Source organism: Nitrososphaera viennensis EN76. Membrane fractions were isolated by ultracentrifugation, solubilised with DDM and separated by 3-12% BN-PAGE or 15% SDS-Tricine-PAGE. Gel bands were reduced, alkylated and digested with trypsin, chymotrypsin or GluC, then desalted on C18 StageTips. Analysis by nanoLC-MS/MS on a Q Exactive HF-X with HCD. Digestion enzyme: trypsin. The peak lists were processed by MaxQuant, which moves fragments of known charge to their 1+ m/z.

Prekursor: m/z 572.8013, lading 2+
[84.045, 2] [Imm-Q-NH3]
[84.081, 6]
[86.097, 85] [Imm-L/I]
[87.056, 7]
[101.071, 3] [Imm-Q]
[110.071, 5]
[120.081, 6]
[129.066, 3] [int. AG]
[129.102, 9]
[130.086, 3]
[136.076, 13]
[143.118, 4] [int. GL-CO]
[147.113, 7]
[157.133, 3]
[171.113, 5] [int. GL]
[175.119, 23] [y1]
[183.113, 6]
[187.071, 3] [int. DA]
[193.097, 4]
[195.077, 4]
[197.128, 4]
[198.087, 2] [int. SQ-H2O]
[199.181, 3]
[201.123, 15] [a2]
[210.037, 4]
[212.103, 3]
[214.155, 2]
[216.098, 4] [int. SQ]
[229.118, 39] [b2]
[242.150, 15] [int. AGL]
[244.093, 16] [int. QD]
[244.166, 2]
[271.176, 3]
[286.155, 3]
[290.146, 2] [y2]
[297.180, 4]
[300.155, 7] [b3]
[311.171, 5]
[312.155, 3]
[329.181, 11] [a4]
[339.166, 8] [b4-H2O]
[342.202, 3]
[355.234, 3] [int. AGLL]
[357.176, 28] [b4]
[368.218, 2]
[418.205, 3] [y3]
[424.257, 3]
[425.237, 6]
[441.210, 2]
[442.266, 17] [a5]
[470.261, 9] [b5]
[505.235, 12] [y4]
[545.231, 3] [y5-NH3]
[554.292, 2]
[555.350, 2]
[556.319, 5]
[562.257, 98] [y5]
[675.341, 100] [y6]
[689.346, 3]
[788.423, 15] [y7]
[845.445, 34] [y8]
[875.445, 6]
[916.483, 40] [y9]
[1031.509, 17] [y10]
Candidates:
1. LDAGLLGSQDR | 99%
Mods: none | Calculated mass: 1143.5884 Da | Matched intensity: 81% | Cleavages seen: 10 of 10 | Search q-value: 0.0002 | Source protein: histidine kinase (NVIE_001570, A0A060HME2) | Residues: 355-365 | Taxon: Nitrososphaera viennensis | Neutral mass: 1143.588 Da